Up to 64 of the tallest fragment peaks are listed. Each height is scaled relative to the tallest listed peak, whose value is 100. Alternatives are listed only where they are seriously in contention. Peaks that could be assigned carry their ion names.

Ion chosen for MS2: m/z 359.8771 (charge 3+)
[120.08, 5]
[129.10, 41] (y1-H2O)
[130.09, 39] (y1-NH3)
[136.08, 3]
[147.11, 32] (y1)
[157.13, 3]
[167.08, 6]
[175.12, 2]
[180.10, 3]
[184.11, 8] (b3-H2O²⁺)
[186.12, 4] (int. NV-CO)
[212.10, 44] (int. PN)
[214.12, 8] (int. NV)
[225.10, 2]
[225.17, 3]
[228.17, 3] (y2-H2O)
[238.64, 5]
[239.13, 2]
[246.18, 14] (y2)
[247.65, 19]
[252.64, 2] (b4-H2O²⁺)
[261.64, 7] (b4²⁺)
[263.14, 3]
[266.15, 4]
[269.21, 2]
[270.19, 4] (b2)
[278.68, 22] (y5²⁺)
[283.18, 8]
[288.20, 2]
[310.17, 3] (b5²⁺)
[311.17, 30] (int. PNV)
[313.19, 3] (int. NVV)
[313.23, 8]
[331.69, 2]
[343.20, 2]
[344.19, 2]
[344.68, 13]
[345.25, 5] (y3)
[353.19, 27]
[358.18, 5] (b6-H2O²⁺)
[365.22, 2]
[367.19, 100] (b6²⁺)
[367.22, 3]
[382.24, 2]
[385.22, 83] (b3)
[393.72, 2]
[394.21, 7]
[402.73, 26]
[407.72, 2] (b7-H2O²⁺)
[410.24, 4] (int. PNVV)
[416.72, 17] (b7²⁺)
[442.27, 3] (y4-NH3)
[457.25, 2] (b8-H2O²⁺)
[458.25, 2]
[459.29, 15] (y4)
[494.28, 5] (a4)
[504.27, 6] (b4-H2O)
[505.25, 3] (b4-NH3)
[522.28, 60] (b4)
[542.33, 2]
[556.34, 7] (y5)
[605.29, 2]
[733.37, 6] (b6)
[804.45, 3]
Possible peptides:
1) RLDHPNVVK	99%
Elemental formula: C47H80N16O13 | Theoretical neutral mass: 1076.6091 Da | Precursor mass error: +0.4 ppm | Matched intensity: 77% | Bonds covered: 7 of 8 | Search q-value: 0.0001 | Measured neutral mass: 1076.609 Da

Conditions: The sample analysed here came from Marchantia polymorpha. The digestion used trypsin. The instrument was Orbitrap Exploris 480, and the fragmentation method was HCD.